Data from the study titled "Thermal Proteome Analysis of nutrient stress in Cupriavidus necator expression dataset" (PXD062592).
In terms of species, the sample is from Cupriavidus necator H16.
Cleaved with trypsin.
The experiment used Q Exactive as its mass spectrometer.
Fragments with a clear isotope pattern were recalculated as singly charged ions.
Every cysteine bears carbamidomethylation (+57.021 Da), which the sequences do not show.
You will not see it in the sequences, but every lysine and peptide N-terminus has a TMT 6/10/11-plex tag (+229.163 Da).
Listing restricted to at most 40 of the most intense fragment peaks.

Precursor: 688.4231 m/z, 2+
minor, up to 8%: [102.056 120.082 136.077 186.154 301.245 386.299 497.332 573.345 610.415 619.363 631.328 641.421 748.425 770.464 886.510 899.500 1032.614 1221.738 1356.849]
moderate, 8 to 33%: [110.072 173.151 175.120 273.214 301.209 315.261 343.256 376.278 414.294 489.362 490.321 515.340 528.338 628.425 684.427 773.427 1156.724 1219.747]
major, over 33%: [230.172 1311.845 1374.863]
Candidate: AITLPAGM(+15.99)K 99%
PTMs: oxidation on M8; Elemental formula: C56[13C]8H112N12[15N]2O16S; Theoretical neutral mass: 1374.8311 Da; Bonds covered: 5 of 8; Measured neutral mass: 1374.832 Da; Order not shown by the fragments: P5-M8
Peak assignments:
| m/z | ion |
|---|---|
| 230.172 | tag ion |
| 273.214 | a(1) |
| 301.209 | b(1) |
| 376.278 | y(1) |
| 386.299 | a(2) |
| 414.294 | b(2) |
| 497.332 | b(3)-H2O |
| 515.340 | b(3) |
| 610.415 | b(4)-H2O |
| 628.425 | b(4) |
| 684.427 | y(5)-CH4SO |
| 748.425 | y(5) |